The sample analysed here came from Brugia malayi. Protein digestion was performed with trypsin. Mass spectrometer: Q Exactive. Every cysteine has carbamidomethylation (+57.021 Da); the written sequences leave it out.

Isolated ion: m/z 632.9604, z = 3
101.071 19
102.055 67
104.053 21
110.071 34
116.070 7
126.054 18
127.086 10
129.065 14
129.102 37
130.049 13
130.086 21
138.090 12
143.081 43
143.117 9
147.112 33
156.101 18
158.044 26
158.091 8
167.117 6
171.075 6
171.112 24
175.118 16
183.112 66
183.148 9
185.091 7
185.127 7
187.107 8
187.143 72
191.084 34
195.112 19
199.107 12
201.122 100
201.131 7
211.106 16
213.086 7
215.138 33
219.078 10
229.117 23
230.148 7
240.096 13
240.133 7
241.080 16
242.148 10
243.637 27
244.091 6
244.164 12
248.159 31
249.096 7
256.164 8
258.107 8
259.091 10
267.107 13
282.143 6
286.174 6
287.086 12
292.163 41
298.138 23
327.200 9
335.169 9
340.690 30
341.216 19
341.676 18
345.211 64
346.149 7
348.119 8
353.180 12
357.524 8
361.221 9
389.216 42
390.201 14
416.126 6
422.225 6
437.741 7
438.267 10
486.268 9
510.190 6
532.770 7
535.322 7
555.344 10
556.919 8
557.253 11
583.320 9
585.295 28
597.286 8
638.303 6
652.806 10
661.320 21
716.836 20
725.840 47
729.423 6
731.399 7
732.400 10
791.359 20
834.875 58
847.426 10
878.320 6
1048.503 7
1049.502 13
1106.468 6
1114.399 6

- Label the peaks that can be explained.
  147.112 is y1+, 248.159 is y2+, 345.211 is y3+, 555.344 is y5+, 532.770 is y9++, 597.286 is y10++, 661.320 is y11++, 725.840 is y12++, 791.359 is y13++, 834.875 is y14++, 556.919 is y14+++, 229.117 is b2+, 129.102 is y1-H2O+, 130.086 is y1-NH3+, 230.148 is y2-H2O+, 116.070 is y2-NH3++, 327.200 is y3-H2O+, 652.806 is y11-NH3++, 716.836 is y12-H2O++, 211.106 is b2-H2O+, 298.138 is b3-H2O+, 102.055 is a1+, 201.122 is a2+, 348.119 is SME internal, 510.190 is ENEH internal, 101.071 is immonium Q, 104.053 is immonium M, 110.071 is immonium H, 557.253 is y14+++ 13C

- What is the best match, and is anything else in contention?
  #1 EVSMEQENEHEPIPTK 99%